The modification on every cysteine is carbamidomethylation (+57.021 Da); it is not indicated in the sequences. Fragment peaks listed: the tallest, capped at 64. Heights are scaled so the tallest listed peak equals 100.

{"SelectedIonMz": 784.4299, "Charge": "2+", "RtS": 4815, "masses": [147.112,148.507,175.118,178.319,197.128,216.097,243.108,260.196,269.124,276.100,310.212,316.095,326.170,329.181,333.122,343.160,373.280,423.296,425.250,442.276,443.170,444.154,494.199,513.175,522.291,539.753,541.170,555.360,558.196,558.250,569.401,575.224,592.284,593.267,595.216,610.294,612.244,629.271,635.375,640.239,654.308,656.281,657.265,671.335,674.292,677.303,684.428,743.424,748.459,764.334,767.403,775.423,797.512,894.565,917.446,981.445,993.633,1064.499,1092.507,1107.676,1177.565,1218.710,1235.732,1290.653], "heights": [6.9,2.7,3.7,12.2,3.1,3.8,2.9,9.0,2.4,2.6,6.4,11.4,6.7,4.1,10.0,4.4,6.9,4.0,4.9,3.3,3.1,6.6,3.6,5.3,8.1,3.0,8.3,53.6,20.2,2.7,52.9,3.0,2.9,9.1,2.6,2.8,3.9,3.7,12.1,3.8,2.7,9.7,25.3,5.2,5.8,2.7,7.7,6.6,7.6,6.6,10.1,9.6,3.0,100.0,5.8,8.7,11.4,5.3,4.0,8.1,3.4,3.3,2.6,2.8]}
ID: QGM[+15.9949]QNVPIDPVIIK
Match confidence: favoured, 75%
Other candidates: QGM[+15.9949]QNVPIDPVLIK [outside chance, 25%]
Mass alone cannot separate the I and L versions.
Precursor neutral mass: 1566.845 Da
Peaks accounted for, assuming the first: 147.112 [y1], 197.128 [internal VP], 243.108 [internal QN], 260.196 [y2], 269.124 [b3-64], 276.100 [internal M[+15.9949]Q], 310.212 [internal VPI], 316.095 [b3-17], 326.170 [internal PID], 333.122 [b3], 373.280 [y3], 423.296 [internal PVII], 443.170 [b4-18], 444.154 [b4-17], 522.291 [internal PIDPV], 558.196 [b5-17], 569.401 [y5], 575.224 [b5], 610.294 [b6-64], 635.375 [internal PIDPVI], 656.281 [b6-18], 657.265 [b6-17], 674.292 [b6], 684.428 [y6], 775.423 [prec-18^2+], 797.512 [y7], 894.565 [y8], 981.445 [b9-18], 993.633 [y9], 1107.676 [y10], 1177.565 [b11-18], 1218.710 [y11-17], 1235.732 [y11], 1290.653 [b12-18]

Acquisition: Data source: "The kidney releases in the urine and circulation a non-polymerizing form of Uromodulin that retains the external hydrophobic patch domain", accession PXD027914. For digestion, trypsin was used. MS/MS fragmentation: HCD.